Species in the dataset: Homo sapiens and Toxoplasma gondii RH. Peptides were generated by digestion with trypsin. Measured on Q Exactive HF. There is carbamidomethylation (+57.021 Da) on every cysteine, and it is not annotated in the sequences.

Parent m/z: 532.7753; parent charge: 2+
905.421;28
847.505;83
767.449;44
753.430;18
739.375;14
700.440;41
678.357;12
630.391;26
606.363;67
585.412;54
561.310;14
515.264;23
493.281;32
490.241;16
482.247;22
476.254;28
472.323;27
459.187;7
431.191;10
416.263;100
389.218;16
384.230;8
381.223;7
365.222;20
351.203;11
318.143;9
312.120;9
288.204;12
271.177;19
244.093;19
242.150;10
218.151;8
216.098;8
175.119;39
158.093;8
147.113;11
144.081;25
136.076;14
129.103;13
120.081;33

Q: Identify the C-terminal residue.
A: Lysine, symbol K.

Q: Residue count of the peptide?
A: 9 residues long.

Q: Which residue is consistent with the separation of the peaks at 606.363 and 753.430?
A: It works out to 147.067, which fits phenylalanine (F) (residue mass 147.068).

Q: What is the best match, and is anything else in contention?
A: (pyro)-QEAFIQFAK
Confidence: 0.99

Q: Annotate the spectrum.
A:
606.36 → y5
120.08 → immonium F
493.28 → y4
476.25 → y4-17
365.22 → y3
753.43 → y6
389.22 → int(FIQ)
129.10 → y1-18
147.11 → y1
431.19 → a4
312.12 → b3
218.15 → y2
459.19 → b4
Probably mixed in: TNFDIIALR, 2+, precursor 531.80. Ions: y1 175.12, b2 216.10, y2 288.20, y4 472.32, y5 585.41, y6 700.44, y7 847.51